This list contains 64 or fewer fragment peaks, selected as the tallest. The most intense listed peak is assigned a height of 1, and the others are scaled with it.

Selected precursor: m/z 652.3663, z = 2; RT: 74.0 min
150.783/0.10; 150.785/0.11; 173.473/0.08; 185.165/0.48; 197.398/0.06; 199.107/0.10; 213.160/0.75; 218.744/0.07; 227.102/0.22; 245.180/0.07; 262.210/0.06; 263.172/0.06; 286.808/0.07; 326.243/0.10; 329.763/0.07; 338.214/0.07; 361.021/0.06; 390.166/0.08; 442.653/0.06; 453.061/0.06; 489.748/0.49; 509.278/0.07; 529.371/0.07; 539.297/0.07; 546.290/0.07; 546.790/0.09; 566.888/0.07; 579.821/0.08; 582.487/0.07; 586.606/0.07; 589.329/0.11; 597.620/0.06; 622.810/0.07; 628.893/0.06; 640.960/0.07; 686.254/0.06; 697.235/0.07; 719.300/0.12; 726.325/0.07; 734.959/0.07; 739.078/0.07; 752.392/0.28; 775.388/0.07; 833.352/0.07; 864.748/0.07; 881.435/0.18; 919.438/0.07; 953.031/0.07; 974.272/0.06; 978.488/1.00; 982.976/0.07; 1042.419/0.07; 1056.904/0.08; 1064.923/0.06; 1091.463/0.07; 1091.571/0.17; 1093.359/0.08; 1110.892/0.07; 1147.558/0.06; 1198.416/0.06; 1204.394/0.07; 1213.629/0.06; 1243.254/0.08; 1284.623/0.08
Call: VLLPEYGGSQIK (90%)
Mods: none; Calculated mass: 1302.7184 Da; Error: -0.2 ppm; Backbone bonds with an ion: 5 of 11; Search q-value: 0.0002; Source protein: Protein groES (CHLRE_03g178450v5, A8IDN1); Residues: 68-79; Order not fixed by the main ion series: V1-L2, G7-K12
Fragment ions:
mz,ion
978.488,y9
213.160,b2
489.748,y9²⁺
185.165,a2
752.392,y7
227.102,int(PE)
881.435,y8
1091.571,y10
589.329,y6
326.243,b3
199.107,int(PE-CO)
546.790,y10²⁺+i
390.166,int(PEY)
546.290,y10²⁺

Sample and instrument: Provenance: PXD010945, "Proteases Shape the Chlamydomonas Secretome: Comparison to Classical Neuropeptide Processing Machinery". Biological source: Chlamydomonas reinhardtii. Recorded for this sample: material: soluble secretome of mating gametes; extract: SDS-PAGE gel slice, tryptic digest. Proteins were subjected to digestion with trypsin. What were the spectra measured on? Orbitrap Fusion.